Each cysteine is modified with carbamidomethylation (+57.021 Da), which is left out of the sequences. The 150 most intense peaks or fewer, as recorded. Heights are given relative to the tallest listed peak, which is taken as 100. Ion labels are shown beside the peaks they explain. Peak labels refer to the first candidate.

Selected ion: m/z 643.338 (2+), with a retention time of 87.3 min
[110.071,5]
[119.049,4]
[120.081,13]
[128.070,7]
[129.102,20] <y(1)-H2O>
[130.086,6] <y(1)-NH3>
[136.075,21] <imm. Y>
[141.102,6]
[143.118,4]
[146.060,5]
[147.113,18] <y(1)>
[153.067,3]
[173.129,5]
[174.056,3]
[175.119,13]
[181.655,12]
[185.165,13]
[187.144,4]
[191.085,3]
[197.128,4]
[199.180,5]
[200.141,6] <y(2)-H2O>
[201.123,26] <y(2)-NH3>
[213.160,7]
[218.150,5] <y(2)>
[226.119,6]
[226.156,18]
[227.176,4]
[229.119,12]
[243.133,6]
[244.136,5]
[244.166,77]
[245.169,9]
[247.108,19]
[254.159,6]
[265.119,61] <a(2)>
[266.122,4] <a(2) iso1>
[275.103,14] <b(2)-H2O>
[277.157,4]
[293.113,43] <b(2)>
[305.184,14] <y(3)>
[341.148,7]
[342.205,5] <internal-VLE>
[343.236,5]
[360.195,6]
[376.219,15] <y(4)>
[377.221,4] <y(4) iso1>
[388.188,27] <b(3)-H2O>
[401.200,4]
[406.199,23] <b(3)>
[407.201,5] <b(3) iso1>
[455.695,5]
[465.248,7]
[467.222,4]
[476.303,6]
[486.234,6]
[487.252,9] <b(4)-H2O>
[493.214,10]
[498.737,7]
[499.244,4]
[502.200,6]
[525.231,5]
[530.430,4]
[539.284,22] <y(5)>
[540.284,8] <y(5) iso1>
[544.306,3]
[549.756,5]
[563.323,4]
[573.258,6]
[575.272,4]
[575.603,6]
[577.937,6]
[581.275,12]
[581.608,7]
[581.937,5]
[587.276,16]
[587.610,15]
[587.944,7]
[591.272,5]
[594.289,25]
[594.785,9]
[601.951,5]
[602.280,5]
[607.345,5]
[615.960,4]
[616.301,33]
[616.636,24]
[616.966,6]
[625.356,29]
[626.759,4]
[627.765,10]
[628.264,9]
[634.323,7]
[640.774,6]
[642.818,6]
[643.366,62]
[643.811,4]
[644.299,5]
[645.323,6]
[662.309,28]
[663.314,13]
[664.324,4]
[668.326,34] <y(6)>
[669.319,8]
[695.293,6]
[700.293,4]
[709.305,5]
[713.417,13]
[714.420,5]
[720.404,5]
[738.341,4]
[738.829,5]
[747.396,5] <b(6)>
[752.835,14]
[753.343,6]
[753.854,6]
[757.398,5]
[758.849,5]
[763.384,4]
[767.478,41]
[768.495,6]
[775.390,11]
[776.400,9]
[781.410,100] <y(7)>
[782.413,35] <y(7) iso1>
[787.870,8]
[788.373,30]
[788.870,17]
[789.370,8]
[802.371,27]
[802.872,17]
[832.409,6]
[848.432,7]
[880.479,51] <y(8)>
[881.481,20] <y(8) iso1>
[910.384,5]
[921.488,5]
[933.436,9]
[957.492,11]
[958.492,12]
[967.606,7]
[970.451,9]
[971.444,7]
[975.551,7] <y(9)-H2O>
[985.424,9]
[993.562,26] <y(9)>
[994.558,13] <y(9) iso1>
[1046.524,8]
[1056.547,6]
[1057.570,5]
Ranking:
1) EYLVLEYASAK: confident, 99%
PTMs: none
Molecular formula: C60H92N12O19
Matched intensity: 36%
Cleavages seen: 9 of 10
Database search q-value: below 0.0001
Protein match: Transcription-repair-coupling factor (mfd, P9WMQ5)
Location: 548-558
Taxon: Mycobacterium tuberculosis

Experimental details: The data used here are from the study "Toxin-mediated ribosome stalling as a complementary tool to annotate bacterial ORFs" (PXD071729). Sampled organism(s): Mycobacterium tuberculosis H37Rv. Digestion was done with trypsin. Instrument: Orbitrap Eclipse.